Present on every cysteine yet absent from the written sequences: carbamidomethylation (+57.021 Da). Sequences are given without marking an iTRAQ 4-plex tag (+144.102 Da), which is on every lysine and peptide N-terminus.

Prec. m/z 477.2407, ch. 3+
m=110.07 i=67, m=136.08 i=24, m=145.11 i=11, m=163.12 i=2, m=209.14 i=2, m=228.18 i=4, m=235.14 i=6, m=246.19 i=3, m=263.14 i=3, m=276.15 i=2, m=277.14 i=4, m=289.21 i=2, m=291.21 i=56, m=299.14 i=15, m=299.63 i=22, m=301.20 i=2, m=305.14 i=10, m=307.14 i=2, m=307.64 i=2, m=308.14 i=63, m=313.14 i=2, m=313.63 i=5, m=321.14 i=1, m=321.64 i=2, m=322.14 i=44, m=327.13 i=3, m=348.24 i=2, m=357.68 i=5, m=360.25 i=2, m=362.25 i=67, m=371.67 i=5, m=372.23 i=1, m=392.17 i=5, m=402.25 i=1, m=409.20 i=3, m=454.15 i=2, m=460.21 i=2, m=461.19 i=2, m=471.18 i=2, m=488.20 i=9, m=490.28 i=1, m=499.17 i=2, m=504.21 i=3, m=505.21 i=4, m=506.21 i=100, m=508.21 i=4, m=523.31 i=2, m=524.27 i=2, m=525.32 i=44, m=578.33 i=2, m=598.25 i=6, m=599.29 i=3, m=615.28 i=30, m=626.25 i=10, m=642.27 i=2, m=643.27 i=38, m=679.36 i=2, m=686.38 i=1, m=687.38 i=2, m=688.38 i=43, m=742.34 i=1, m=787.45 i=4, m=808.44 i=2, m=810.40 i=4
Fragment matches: y1 at 291.21, y2 at 362.25, y3 at 525.32, y4 at 688.38, y5 at 787.45, b1 at 305.14, b2 at 392.17, b3 at 506.21, b4 at 643.27, b4^2 at 322.14, b5 at 742.34, b5^2 at 371.67, b3-H2O at 488.20, b4-NH3 at 626.25, b4-H2O^2 at 313.14, b4-NH3^2 at 313.63, a1 at 277.14, a4 at 615.28, int. VY-CO at 235.14, int. VY at 263.14, int. YY-CO at 299.14, int. YY at 327.13, imm. H at 110.07, imm. Y at 136.08, tag ion at 145.11
Interpretation: CSNHVYYAK, very strong
Mods: only the fixed ones; Chemical formula: C58[13C]6H96N16[15N]2O17S; Theoretical neutral mass: 1428.7064 Da; Mass error: -4.2 ppm; Bond coverage: 8 of 8; Source protein: Acrosin-binding protein (Acrbp, Q3V140); Location: 110-118; Taxon: Mus musculus

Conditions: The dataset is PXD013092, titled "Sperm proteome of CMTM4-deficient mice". Species: Mus musculus. Recorded for this sample: material: sperm; itraq mix: Cmtm4 knockout and wild type. Digestion was done with trypsin. The data come from Q Exactive.